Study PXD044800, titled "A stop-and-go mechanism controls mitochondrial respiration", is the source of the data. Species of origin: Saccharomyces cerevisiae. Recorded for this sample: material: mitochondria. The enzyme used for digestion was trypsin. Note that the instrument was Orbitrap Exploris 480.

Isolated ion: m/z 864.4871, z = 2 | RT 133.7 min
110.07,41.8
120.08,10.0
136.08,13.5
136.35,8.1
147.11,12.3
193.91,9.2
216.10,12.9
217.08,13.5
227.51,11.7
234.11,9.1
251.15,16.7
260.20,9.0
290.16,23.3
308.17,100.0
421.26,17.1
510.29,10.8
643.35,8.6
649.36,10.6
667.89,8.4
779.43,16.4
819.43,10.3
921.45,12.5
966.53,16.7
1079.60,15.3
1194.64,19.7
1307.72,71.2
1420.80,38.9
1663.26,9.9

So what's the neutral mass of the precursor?
The calculation (m/z − 1.00728) × 2 returns 1726.960 Da.

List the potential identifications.
GIHIIDLNQTLSYLK (confident)

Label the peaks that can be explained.
y1 at 147.11 | y2 at 260.20 | y4 at 510.29 | y8 at 966.53 | y9 at 1079.60 | y10 at 1194.64 | y11 at 1307.72 | y12 at 1420.80 | y13(2+) at 779.43 | b3 at 308.17 | b4 at 421.26 | b6 at 649.36 | b3-H2O at 290.16 | int(IH) at 251.15 | immonium H at 110.07 | immonium Y at 136.08

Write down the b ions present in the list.
b3, b4 and b6.

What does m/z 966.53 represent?
m/z 966.53: y8, the last 8 residues (NQTLSYLK), charge 1+.

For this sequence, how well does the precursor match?
The expected m/z is 864.4882, making the error -1.2 ppm.

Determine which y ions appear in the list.
y1, y2, y4, y8, y9, y10, y11, y12 and y13.